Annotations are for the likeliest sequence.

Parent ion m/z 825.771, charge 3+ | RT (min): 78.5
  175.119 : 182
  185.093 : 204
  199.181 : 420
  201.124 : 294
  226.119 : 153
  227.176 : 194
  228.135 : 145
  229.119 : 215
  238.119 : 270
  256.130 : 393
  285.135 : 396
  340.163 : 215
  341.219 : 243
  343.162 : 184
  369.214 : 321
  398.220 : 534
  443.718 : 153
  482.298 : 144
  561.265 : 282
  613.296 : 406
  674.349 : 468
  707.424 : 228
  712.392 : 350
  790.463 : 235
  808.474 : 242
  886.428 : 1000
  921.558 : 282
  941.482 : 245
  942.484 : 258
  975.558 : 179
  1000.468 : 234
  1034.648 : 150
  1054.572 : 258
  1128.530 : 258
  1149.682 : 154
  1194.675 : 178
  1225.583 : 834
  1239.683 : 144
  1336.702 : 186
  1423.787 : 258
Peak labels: y1 = 175.119 | internal-LI-CO = 199.181 | internal-VT = 201.124 | internal-PGA = 226.119 | internal-LI = 227.176 | internal-ID = 229.119 | internal-TPG-H2O = 238.119 | internal-TPG = 256.130 | b2 = 285.135 | internal-PGAN = 340.163 | b3 = 398.220 | y8²⁺ = 443.718 | y5 = 561.265 | y12²⁺ = 613.296 | y6 = 674.349 | b6 = 707.424 | b7-H2O = 790.463 | b7 = 808.474 | y8 = 886.428 | b8 = 921.558 | y9 = 1000.468 | b9 = 1034.648 | y11 = 1128.530 | y12 = 1225.583
Rank 1: FHLPIVTLIDTPGANPDIGAEER
Confidence: very high
Next best: none close
Mods: none
Chemical formula: C111H175N29O35
Calculated mass: 2474.2805 Da
Matched intensity: 70%
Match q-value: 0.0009
Residues whose order the peaks leave open: F1-H2, P4-V6, D10-T11, G13-A14, P16-D17, G19-E22

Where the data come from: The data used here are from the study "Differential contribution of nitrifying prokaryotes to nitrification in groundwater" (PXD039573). Recorded for this sample: material: groundwater filter biomass (0.2 µm); setting: karstic carbonate rock aquifer groundwater; extract: phenol-chloroform protein extract, in-gel tryptic digest. Proteins were cut into peptides with trypsin. The mass spectrometer used was Q Exactive HF, with HCD as the fragmentation method.